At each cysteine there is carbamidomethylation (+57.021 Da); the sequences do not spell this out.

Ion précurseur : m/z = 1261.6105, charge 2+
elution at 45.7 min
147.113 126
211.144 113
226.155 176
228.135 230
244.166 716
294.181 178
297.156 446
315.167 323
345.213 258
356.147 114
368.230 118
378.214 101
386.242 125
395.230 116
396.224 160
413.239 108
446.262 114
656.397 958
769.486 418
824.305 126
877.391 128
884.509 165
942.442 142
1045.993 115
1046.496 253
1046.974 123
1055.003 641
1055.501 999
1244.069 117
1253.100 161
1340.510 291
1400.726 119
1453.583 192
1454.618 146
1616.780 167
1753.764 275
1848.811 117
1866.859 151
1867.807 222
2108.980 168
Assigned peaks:
y1	147.11
internal-LP	211.14
y2-18	226.16
b2	228.14
y2	244.17
b3-18	297.16
b3	315.17
y3	345.21
internal-PEE	356.15
b4-18	396.22
internal-PLTT	413.24
y4	446.26
y6	656.40
y7	769.49
y8	884.51
y19-18^2	1045.99
y19-17^2	1046.50
y19^2	1055.00
y19^2 M+1	1055.50
precursor-17^2	1253.10
y13	1400.73
b16	1753.76
b17-18	1848.81
Best hit: LNSVPEEHTDDNSSIDLPLTTPK [99%]
Chemical formula: C107H172N28O42
Theoretical neutral mass: 2521.2184 Da
Mass error: -4.7 ppm
Explained intensity: 73%

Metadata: Cleaved with trypsin. Instrument: Q Exactive (fragmentation by HCD).